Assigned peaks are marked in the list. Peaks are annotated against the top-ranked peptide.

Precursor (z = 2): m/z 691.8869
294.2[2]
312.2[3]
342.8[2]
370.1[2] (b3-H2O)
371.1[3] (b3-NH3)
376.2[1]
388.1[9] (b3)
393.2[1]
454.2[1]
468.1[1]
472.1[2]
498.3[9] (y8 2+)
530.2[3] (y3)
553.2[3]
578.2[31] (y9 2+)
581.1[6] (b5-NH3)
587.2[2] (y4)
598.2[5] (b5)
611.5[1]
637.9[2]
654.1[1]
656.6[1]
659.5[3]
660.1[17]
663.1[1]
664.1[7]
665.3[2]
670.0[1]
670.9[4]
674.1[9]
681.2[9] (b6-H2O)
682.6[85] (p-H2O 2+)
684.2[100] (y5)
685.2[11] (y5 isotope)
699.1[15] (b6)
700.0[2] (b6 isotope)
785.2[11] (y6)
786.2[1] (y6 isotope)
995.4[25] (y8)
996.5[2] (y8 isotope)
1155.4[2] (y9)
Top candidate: QVC[Carbamidomethyl]PLTPGPGK[TMT6plex]
Estimated confidence: near certain
Error: +0.1 ppm
Explained intensity: 83%
Bond coverage: 6 of 10
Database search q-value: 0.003
Protein: Phospholipid transfer protein C2CD2L (C2cd2l, Q80X80)
Neutral mass: 1381.759 Da
Residues whose order the peaks leave open: Q1-V2, P4-L5, P9-K11

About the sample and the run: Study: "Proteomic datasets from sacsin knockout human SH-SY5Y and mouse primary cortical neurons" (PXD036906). Sample species: Mus musculus. Proteolysis was carried out with trypsin. Spectra were acquired by CID fragmentation. Fragment m/z values are accurate only to about 0.5.